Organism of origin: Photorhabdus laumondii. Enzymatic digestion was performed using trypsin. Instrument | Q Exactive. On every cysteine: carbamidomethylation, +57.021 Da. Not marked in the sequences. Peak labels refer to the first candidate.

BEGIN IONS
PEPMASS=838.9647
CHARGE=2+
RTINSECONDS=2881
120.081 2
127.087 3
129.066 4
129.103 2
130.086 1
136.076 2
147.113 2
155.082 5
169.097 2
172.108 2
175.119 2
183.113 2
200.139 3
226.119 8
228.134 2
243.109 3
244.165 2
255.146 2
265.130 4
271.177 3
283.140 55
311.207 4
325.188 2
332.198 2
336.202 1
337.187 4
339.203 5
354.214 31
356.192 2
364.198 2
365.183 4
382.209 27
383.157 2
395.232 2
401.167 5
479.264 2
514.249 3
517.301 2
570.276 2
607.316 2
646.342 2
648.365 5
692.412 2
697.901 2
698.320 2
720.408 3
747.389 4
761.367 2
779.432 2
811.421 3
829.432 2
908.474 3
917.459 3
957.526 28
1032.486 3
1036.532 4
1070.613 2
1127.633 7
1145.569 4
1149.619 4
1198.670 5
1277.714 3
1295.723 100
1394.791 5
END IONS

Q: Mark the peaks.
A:
127.087	a2
129.066	internal-AG
129.103	y1-H2O
130.086	y1-NH3
147.113	y1
155.082	b2
169.097	internal-PA
200.139	internal-QV-CO
226.119	internal-PQ
228.134	internal-QV
255.146	a3
265.130	b3-H2O
283.140	b3
325.188	internal-PQV
339.203	internal-PAGL
354.214	a4
364.198	b4-H2O
365.183	b4-NH3
382.209	b4
479.264	b5
517.301	y4
570.276	internal-PLTEE
607.316	b7
646.342	y5
648.365	y12++
692.412	a8
697.901	y13++
720.408	b8
747.389	y6
957.526	y8
1070.613	y9
1127.633	y10
1198.670	y11
1277.714	y12-H2O
1295.723	y12
1394.791	y13

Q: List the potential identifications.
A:
- GPQVPAGLPLTEEQLK (0.99)

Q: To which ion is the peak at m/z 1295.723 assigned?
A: For m/z 1295.723, the assignment is y12: the last 12 residues (PAGLPLTEEQLK), charge 1+.

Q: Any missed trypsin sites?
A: None.